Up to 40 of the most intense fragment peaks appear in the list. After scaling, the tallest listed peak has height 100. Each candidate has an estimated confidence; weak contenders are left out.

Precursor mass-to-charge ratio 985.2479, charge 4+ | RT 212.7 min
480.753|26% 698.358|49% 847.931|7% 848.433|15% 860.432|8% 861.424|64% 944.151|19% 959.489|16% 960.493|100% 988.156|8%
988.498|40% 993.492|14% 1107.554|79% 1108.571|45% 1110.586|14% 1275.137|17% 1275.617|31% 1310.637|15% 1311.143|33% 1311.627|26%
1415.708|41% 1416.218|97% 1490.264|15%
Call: HYLGLNYVFPIASDQSLTLDFNGYKSDINNKYVK selected as M+1, probability 35%; or HYLGLNYVFPIASDQ(deam)SLTLDFNGYKSDINNKYVK, probability 10%; or HYLGLNYVFPIASDQSLTLDFN(deam)GYKSDINNKYVK, probability 10%
Peaks accounted for (top candidate): 959.489 is y16++ | 1275.137 is y22++ | 1310.637 is y23++ | 1415.708 is y25++ | 944.151 is y25+++ | 698.358 is b6 | 861.424 is b7 | 960.493 is b8 | 480.753 is b8++ | 1107.554 is b9 | 1311.143 is y23++ iso1 | 1416.218 is y25++ iso1

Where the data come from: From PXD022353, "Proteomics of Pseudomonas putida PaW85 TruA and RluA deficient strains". The sample analysed here came from Pseudomonas putida KT2440. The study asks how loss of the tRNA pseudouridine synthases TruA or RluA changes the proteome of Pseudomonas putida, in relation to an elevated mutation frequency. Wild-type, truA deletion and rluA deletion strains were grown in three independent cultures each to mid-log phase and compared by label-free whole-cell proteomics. Experimental condition: strain: PaW85 (KT2440 isogenic); material: whole cells; genotype: truA deletion; medium: M9 glucose + casamino acids; time: mid-log phase. The protein sample was treated with trypsin for digestion. These spectra were measured on LTQ Orbitrap XL.